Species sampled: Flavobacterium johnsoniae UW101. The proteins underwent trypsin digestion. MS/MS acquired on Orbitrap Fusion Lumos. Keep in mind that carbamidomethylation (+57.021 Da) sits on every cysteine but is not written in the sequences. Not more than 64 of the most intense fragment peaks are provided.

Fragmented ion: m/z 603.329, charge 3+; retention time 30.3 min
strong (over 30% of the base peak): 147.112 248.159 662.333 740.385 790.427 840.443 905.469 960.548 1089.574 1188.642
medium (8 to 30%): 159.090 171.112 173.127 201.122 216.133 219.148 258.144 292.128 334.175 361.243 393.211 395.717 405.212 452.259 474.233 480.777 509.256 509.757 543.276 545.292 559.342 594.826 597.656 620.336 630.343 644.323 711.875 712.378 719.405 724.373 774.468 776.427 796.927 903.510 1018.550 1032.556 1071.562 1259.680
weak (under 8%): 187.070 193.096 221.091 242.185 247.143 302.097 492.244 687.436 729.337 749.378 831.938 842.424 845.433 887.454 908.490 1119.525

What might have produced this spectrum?
KSLGYAVGELKGEDLTK [0.99]

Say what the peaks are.
y10+ = 1089.574 | y6+ = 662.333 | y7+ = 790.427 | y1+ = 147.112 | y14++ = 740.385 | y16++ = 840.443 | y2+ = 248.159 | y11+ = 1188.642 | b9+ = 905.469 | b6+ = 620.336 | y12+ = 1259.680 | y8+ = 903.510 | b10+ = 1018.550 | y3+ = 361.243 | y15++ = 796.927 | parent-NH3+++ = 597.656 | y8++ = 452.259 | b14++ = 724.373 | y11++ = 594.826 | y12++ = 630.343 | int GYA = 292.128 | b7+ = 719.405 | int SLG = 258.144 | y7++ = 395.717 | y10++ = 545.292 | b8+ = 776.427 | int SL-CO = 173.127 | int LGY = 334.175 | y9+ = 1032.556 | int LG = 171.112 | y6-H2O+ = 644.323 | b2+ = 216.133 | y10-H2O+ = 1071.562 | y13++ isotope = 712.378 | int LGYA = 405.212 | int SL = 201.122 | y13++ = 711.875 | int LK = 242.185 | b9-H2O+ = 887.454 | int GE = 187.070 | int GED = 302.097 | int GY = 221.091 | int GY-CO = 193.096
Apparently also in the isolation window: FVWSKPTTIK (2+, m/z 603.85): b2+ = 247.143 | y5+ = 559.342 | y6+ = 687.436 | y7+ = 774.468 | y8+ = 960.548